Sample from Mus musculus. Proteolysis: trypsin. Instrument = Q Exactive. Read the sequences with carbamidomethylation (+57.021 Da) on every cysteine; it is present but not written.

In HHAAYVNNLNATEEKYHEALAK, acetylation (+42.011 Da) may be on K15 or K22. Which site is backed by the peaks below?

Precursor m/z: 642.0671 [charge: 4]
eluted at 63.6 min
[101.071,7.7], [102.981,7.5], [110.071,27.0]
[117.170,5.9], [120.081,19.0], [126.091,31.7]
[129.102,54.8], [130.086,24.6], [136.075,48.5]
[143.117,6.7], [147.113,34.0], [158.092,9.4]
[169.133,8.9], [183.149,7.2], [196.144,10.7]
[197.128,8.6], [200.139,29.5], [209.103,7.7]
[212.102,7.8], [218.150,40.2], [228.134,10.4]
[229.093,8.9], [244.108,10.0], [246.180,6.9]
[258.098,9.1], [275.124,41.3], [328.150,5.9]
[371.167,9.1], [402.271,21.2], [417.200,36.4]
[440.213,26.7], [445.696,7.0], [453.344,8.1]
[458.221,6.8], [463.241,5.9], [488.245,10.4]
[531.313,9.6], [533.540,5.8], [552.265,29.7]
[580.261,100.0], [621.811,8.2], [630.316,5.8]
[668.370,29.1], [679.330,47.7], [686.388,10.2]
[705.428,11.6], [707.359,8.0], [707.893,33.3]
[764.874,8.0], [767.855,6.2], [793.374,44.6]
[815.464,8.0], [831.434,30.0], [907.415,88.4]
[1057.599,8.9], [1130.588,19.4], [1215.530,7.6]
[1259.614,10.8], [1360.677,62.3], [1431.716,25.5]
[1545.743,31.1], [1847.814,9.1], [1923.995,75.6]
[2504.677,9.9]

The modification is on K15: HHAAYVNNLNATEEK(+42.01)YHEALAK. Supporting ion data: y_1 at 147.113, y_2 at 218.150 and y_7 at 831.434. Fit: K15, not K22.

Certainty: confident
Ion assignments: Imm-H at 110.071, Imm-K(ac)-NH3 at 126.091, y_1-H2O at 129.102, y_1-NH3 at 130.086, Imm-Y at 136.075, Imm-K(ac) at 143.117, y_1 at 147.113, y_2-H2O at 200.139, b_4++ at 209.103, y_2 at 218.150, int(NL) at 228.134, int(NN) at 229.093, b_2 at 275.124, b_3-H2O at 328.150, y_4 at 402.271, b_4 at 417.200, b_8-NH3++ at 445.696, y_5 at 531.313, a_5 at 552.265, b_5 at 580.261, y_10++ at 630.316, y_6 at 668.370, b_6 at 679.330, y_12-H2O++ at 707.359, y_13-NH3++ at 764.874, b_7 at 793.374, y_7 at 831.434, b_8 at 907.415, y_9 at 1130.588, y_10 at 1259.614, y_11 at 1360.677, y_12 at 1431.716, y_13 at 1545.743